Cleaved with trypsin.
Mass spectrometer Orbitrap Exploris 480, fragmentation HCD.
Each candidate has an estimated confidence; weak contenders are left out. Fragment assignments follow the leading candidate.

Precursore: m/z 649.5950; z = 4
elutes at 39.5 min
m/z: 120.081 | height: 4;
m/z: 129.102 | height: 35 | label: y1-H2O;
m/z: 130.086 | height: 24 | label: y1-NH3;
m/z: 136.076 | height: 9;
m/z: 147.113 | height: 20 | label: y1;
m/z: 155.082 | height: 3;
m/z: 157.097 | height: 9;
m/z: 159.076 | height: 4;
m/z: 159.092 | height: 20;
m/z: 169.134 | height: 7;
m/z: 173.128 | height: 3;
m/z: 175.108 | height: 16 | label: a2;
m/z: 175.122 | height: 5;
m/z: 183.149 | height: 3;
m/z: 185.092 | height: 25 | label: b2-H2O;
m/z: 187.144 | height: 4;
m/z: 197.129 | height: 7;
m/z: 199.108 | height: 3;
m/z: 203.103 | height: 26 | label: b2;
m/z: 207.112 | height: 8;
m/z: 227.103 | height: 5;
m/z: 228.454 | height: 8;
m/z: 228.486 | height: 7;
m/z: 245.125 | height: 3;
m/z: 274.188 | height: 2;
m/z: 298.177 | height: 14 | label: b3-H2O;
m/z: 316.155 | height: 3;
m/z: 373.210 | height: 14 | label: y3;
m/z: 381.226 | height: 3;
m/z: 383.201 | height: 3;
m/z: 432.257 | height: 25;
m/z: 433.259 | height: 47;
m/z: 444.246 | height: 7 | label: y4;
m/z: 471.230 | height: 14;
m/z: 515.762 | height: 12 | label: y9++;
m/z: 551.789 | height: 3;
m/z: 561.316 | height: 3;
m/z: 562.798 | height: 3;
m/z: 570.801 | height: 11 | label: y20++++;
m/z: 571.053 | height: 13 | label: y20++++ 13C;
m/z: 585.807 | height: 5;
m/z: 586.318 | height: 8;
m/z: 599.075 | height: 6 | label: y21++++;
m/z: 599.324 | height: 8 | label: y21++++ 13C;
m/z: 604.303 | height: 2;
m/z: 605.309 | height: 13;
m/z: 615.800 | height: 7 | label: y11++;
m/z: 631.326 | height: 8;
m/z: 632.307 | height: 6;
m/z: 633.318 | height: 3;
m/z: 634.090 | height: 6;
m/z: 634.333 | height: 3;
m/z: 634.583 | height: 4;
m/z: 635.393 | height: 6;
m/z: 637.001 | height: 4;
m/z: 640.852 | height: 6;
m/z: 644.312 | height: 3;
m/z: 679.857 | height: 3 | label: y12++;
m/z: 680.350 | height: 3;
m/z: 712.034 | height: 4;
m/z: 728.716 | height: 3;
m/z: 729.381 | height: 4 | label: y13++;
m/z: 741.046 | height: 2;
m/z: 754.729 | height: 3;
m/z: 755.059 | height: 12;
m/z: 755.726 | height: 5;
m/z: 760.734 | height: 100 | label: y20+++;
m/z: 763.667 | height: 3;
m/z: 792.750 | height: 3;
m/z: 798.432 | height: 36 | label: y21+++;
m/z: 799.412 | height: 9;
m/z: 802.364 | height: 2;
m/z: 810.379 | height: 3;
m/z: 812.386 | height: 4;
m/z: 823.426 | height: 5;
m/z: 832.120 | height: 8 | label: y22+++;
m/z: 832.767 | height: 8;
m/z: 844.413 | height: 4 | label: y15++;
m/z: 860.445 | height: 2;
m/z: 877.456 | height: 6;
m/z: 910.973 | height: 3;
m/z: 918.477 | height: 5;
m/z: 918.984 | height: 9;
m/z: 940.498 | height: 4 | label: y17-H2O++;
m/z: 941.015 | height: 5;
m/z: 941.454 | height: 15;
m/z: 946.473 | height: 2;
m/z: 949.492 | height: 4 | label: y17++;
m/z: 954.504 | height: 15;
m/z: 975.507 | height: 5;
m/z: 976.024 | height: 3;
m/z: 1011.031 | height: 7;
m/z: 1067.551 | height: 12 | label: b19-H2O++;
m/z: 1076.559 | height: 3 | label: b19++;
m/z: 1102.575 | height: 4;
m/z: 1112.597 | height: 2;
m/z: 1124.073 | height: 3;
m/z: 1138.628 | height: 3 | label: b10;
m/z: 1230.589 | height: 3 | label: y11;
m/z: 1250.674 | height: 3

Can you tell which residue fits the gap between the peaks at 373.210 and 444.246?
gap=71.036; residue=alanine (A); residue mass=71.037

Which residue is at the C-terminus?
It is lysine (K).

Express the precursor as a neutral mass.
2594.351 Da, which is the difference m/z − 1.00728 multiplied by 4.

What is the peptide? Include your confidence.
TTLPERPLTEVKAETRAEEAPEK
Est. probability: 0.99